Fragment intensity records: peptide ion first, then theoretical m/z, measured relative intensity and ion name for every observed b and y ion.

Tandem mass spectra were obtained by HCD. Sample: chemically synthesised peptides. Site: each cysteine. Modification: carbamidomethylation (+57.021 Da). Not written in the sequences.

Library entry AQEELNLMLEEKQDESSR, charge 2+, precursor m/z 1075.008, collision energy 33
(175.1190 1100) y1
(200.1030 5498) b2
(329.1456 3701) b3
(349.1830 2400) y3
(458.1881 2400) b4
(478.2256 4299) y4
(571.2722 700) b5
(593.2526 900) y5
(685.3151 2000) b6
(721.3111 3301) y6
(789.8751 1000) y13²⁺
(798.3992 2400) b7
(846.4171 800) y14²⁺
(849.4061 3301) y7
(910.9384 700) y15²⁺
(975.4597 2700) y16²⁺
(978.4487 5000) y8
(1042.5238 1000) b9
(1107.4912 6499) y9
(1220.5753 7900) y10
(1351.6158 10000) y11
(1464.6998 3799) y12
(1578.7428 4099) y13

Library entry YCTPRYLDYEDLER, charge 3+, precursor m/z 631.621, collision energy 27
(175.1190 300) y1
(304.1616 200) y2
(324.1013 1300) b2
(412.6929 300) y6²⁺
(417.2456 700) y3
(425.1489 200) b3
(532.2725 900) y4
(535.2422 200) b8²⁺
(661.3151 900) y5
(686.3306 200) y10²⁺
(734.8570 4800) y11²⁺
(785.3808 10000) y12²⁺
(824.3785 1000) y6
(865.3961 5098) y13²⁺
(939.4054 600) y7
(954.4502 100) b7
(1052.4895 200) y8
(1069.4772 400) b8

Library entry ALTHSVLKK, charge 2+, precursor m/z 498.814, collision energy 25
(147.1128 6431) y1
(185.1284 2856) b2
(275.2078 1428) y2
(286.1761 1428) b3
(356.2292 2142) y6²⁺
(406.7531 10000) y7²⁺
(423.2350 1428) b4
(463.2951 2142) y8²⁺
(510.2671 1428) b5
(574.3923 2856) y5
(609.3355 2142) b6
(711.4512 2856) y6
(722.4196 3572) b7
(812.4988 5000) y7
(850.5145 2142) b8

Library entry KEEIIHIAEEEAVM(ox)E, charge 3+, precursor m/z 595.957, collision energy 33
(148.0604 2600) y1
(258.1448 300) b2
(295.0958 6499) y2
(375.7109 1300) b6²⁺
(387.1874 200) b3
(394.1642 500) y3
(432.2529 400) b7²⁺
(467.7715 700) b8²⁺
(500.2715 400) b4
(532.2928 1400) b9²⁺
(596.8140 3000) b10²⁺
(613.3555 1100) b5
(661.3353 7700) b11²⁺
(696.8539 10000) b12²⁺
(746.3881 1400) b13²⁺
(750.4145 1400) b6
(863.4985 1200) b7
(934.5356 800) b8
(1063.5782 600) b9
(1192.6208 300) b10
(1321.6635 200) b11
(1392.7006 700) b12

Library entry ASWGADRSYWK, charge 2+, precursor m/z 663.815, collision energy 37
(147.1128 3101) y1
(159.0764 1200) b2
(333.1921 2000) y2
(402.1772 200) b4
(491.7407 600) y8²⁺
(496.2554 300) y3
(583.2875 400) y4
(584.7803 1500) y9²⁺
(628.2964 1000) y10²⁺
(739.3886 1700) y5
(744.3423 700) b7
(831.3744 900) b8
(925.4526 1700) y7
(982.4741 10000) y8
(994.4377 2900) b9
(1168.5535 1700) y9
(1180.5171 500) b10
(1255.5854 400) y10

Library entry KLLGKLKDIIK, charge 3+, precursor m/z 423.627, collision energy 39
(147.1128 10000) y1
(242.1863 3334) b2
(260.1969 3703) y2
(355.2704 741) b3
(373.2809 1482) y3
(412.2918 3703) b4
(429.2946 741) y7²⁺
(457.8053 1482) y8²⁺
(488.3079 2222) y4
(514.3474 741) y9²⁺
(540.3868 1111) b5
(616.4028 1851) y5
(653.4709 370) b6
(729.4869 1482) y6
(914.6033 1111) y8

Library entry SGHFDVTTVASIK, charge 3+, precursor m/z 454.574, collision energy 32
(145.0608 200) b2
(147.1128 4399) y1
(259.1708 300) y5²⁺
(260.1969 2400) y2
(272.6111 1400) b5²⁺
(282.1197 3799) b3
(309.6947 100) y6²⁺
(347.2289 3601) y3
(372.6692 900) b7²⁺
(418.2660 10000) y4
(423.1931 200) b8²⁺
(429.1881 1801) b4
(517.3344 6602) y5
(544.2150 9199) b5
(618.3821 7700) y6
(643.2834 5898) b6
(719.4298 1899) y7
(744.3311 800) b7
(845.3788 400) b8

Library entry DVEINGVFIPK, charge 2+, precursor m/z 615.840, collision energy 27
(147.1128 729) y1
(215.1026 7500) b2
(244.1656 10000) y2
(344.1452 7710) b3
(357.2496 1354) y3
(387.7291 208) y7²⁺
(444.2711 104) y8²⁺
(457.2293 938) b4
(504.3181 1771) y4
(508.7924 208) y9²⁺
(571.2722 104) b5
(603.3865 417) y5
(628.2937 208) b6
(660.4079 2188) y6
(727.3621 417) b7
(774.4509 6772) y7
(874.4305 521) b8
(887.5349 3855) y8
(987.5146 208) b9
(1016.5775 4270) y9